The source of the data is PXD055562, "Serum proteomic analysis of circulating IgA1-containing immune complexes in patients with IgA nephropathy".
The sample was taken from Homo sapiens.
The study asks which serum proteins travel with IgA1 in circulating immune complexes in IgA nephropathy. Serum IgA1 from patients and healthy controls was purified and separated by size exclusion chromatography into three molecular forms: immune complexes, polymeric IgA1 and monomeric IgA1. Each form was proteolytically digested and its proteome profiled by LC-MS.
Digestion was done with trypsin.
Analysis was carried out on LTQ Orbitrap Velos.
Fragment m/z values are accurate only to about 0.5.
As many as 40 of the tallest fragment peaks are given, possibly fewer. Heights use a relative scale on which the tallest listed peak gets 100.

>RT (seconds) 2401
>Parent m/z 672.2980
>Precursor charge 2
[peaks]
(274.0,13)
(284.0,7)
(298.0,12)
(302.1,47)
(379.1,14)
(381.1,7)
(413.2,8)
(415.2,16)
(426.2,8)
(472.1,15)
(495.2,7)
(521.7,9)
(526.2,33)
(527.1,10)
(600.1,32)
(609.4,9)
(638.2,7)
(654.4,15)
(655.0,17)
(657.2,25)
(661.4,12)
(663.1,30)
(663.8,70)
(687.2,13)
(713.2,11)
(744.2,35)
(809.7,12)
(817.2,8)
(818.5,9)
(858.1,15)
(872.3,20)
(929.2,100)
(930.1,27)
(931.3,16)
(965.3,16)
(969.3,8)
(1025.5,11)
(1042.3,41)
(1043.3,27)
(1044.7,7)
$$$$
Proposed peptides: {"DWLGQSMFTCR": 0.99}
Calculated mass: 1342.5798 Da | Precursor error: +1.2 ppm | Bond coverage: 7 of 10 | Taxon: Homo sapiens | Precursor neutral mass: 1342.581 Da | Peptide ends: one end was not made by the enzyme
Peak identities: 274.0 (a2), 284.0 (b2-H2O), 302.1 (b2), 379.1 (y3), 415.2 (b3), 472.1 (b4), 521.7 (y9(2+)), 526.2 (y4), 527.1 (y4 13C), 600.1 (b5), 657.2 (y5), 663.1 (parent-H2O(2+)), 687.2 (b6), 744.2 (y6), 872.3 (y7), 929.2 (y8), 930.1 (y8 13C), 965.3 (b8), 1042.3 (y9), 1043.3 (y9 13C)